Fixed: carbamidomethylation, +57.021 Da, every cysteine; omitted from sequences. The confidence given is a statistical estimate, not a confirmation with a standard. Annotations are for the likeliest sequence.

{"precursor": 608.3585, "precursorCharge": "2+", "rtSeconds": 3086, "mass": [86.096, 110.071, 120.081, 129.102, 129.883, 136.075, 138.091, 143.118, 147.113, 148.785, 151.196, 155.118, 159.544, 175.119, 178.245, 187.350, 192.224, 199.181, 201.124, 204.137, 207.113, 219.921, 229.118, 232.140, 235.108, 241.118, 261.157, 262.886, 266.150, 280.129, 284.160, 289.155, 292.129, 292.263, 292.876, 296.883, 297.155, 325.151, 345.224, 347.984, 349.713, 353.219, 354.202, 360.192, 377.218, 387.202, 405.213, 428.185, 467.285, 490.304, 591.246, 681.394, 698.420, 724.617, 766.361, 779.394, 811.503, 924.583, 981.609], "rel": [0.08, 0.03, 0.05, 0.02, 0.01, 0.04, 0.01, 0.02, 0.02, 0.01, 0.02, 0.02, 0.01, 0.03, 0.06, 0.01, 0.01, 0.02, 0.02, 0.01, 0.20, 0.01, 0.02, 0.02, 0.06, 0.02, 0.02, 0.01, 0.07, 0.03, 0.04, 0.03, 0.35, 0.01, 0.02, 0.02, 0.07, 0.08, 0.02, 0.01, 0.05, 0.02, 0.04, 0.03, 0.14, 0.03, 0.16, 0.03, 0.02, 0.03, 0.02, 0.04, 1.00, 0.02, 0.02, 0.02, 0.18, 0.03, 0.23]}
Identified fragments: {"y1 +R": 175.119, "y2 +G": 232.140, "y3 +I": 345.224, "y6 +PE[+14.0157]I": 698.420, "y6 2+": 349.713, "y7 +I": 811.503, "y8 +L": 924.583, "y9 +G": 981.609, "b2 +SF": 235.108, "b3 +G": 292.129, "b4 +L": 405.213, "y6-NH3": 681.394, "b4-H2O": 387.202, "a2": 207.113, "a4": 377.218, "internal PE[+14.0157]": 241.118, "internal IPE[+14.0157]": 354.202, "internal LIPE[+14.0157]": 467.285, "imm L/I": 86.096, "imm F": 120.081}
Peptide matches: {"SFGLIPE[+14.0157]IIGR": 0.85}
Formula: C57H94N14O15
Precursor mass error: +0.1 ppm
Share of listed intensity explained: 74%
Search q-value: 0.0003
Protein match: ATP-dependent Clp protease ATP-binding subunit ClpX (clpX, A0A0H5B2X5)
Location: 290-300
Observed mass: 1214.702 Da
Order not fixed by the main ion series: S1-F2, P6-I8

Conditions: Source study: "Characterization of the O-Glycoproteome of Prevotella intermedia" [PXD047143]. The sample is from Prevotella intermedia ATCC 25611 = DSM 20706. Sample conditions: strain: ATCC 25611. For digestion, trypsin was used. Acquisition instrument: Orbitrap Fusion Lumos.